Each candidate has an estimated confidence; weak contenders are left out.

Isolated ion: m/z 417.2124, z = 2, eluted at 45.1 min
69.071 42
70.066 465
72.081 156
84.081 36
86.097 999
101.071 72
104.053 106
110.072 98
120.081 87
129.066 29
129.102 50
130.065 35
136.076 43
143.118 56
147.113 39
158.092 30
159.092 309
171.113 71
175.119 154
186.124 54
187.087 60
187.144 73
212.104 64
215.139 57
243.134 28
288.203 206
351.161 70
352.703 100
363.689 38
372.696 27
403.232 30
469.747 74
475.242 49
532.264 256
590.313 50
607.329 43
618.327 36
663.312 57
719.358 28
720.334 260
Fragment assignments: y1 (175.119) | y2 (288.203) | y3 (403.232) | y5 (663.312) | y6 (720.334) | b2 (171.113) | y1-17 (158.092) | a2 (143.118) | imm. L/I (86.097) | imm. M (104.053)
Candidate peptides:
* IGMEDLR (confidence 99%)
PTMs: none
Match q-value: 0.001
From protein: MMPL family transporter (F7D13_04920, A0ABX6EG77)
Residues whose order the peaks leave open: M3-E4

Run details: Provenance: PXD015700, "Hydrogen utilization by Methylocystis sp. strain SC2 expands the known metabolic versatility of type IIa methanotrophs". Origin (species): Methylocystis hydrogenophila. The study tests whether the type IIa methanotroph Methylocystis sp. strain SC2 can use hydrogen together with methane to raise biomass and protein yield. Cultures were grown at different CH4/O2 ratios with or without added H2, and their proteomes were compared by label-free proteomics. Sample details: strain: SC2; material: cells. Digested with trypsin. Source instrument: Q Exactive.